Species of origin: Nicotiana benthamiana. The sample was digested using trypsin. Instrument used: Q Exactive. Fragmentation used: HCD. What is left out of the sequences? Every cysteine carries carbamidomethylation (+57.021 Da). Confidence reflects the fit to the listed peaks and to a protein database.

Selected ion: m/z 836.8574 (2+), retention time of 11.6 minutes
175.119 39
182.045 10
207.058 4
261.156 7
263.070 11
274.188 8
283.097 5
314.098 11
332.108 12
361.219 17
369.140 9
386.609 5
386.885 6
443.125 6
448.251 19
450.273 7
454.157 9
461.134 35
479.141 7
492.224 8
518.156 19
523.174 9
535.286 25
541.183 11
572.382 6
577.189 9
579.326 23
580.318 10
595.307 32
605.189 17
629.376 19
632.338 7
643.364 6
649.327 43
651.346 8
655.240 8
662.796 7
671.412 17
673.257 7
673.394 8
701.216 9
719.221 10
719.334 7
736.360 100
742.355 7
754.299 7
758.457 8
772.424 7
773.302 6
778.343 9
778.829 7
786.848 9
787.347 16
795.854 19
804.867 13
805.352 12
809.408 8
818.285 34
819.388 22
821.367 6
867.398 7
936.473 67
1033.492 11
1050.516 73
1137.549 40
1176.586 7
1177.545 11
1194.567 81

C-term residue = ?
R (arginine).

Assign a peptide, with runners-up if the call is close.
  ESDM(ox)GSNVTSNSSSVR, 99%

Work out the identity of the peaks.
175.12	y1 +R
274.19	y2 +V
361.22	y3 +S
448.25	y4 +S
535.29	y5 +S
649.33	y6 +N
736.36	y7 +S
936.47	y9 +VT
1050.52	y10 +N
1137.55	y11 +S
1194.57	y12 +G
332.11	b3 +ESD
479.14	b4 +M(ox)
719.33	y7-17
819.39	y8-18
1033.49	y10-17
1177.55	y12-17
662.80	y13-17(2+)
314.10	b3-18
461.13	b4-18
518.16	b5-18
605.19	b6-18
263.07	internal DM(ox)

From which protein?
Oxygen-dependent coproporphyrinogen-III oxidase, chloroplastic (CPX, Q42946, Nicotiana tabacum), residues 76 to 91; it is shared, with other genes numbering 1.

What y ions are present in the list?
y1, y2, y3, y4, y5, y6, y7, y9, y10, y11 and y12.